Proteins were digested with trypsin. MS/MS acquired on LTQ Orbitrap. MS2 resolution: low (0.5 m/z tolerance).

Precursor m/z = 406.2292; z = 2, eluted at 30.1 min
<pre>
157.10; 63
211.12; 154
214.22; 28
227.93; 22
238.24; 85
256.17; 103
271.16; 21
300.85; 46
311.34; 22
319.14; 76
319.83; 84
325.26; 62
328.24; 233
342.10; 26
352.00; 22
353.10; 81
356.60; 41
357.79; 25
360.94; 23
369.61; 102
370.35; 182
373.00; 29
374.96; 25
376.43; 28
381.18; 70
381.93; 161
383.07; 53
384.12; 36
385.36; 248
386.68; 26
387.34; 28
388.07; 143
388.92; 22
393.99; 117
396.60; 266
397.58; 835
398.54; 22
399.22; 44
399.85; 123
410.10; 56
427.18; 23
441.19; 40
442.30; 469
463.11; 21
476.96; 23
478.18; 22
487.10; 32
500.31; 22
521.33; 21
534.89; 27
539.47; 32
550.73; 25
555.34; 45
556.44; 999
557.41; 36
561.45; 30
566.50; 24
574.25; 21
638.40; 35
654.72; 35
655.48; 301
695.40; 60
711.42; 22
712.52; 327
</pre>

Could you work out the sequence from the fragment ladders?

Neutral precursor mass: 810.444 Da, from m/z 406.2292 at charge 2+.

The y-ion series, read from the C-terminus, with a start of 19.018 (water plus a proton):
y(n) 385.36: +366.34 = an unread stretch
y(n) 442.30: +56.94 = G
y(n) 556.44: +114.14 = N
y(n) 655.48: +99.04 = V
y(n) 712.52: +57.04 = G
Taking the last y ion from MH+ leaves 98.93 = V

b series from the N-terminal end, starting value H+ (1.007):
b(n) 256.17: +255.16 = tentatively R + V, order unknown
b(n) 370.35: +114.18 = N

That gives VGVNG<366.34>; these steps do not settle the rest.

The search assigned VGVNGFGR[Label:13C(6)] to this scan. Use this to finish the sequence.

The gap of 366.34 is FGR[Label:13C(6)], calculated 366.211.
The whole peptide comes to 810.444 Da, against 810.444 measured.

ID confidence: confident, 99%
Annotated peaks: y2 or b3-H2O = 238.24 | b3 = 256.17 | y6++ = 328.24 | b4 = 370.35 | y3 = 385.36 | precursor-H2O++ = 397.58 | y4 = 442.30 | y5 = 556.44 | y6-NH3 = 638.40 | y6 = 655.48 | y7 = 712.52